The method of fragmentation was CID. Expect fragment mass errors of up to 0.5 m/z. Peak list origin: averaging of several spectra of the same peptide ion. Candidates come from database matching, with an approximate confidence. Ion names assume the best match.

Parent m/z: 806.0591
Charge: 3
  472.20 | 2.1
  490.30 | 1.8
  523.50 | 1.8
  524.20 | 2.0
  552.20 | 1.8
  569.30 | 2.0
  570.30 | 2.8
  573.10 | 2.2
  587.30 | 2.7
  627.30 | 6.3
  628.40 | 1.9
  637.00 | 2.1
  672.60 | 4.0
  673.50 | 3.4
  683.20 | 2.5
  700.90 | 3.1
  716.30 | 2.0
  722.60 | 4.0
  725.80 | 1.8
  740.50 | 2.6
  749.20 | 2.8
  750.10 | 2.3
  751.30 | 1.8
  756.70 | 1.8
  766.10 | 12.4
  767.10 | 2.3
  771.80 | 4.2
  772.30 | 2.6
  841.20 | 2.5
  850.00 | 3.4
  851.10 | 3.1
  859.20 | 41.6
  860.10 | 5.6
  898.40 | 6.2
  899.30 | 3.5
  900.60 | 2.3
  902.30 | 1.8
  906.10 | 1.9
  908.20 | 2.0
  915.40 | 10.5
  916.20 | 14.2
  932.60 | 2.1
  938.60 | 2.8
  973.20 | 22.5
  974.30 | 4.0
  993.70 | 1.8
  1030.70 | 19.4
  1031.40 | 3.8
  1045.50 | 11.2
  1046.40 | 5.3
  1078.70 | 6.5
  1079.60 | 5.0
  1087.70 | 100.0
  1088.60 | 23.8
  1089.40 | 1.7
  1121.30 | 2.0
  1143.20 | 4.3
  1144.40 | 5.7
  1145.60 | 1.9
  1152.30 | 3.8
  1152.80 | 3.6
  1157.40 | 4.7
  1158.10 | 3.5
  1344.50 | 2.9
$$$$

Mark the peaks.
627.30: y5; 898.40: y8; 1045.50: y9; 722.60: y13^2; 766.10: y14^2; 859.20: y16^2; 915.40: y17^2; 973.20: y18^2; 1030.70: y19^2; 1087.70: y20^2; 587.30: b5; 628.40: y5 13C; 899.30: y8 13C; 1046.40: y9 13C

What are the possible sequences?
LENDDIDASVSLVFGTIHEADR [almost certain]

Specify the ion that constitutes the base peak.
m/z 1087.70 is labelled y20^2, which refers to the last 20 residues (NDDIDASVSLVFGTIHEADR), charge 2+.

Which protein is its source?
Negative regulator of ofd1 (nro1, Q9USJ7), residues 80 to 101.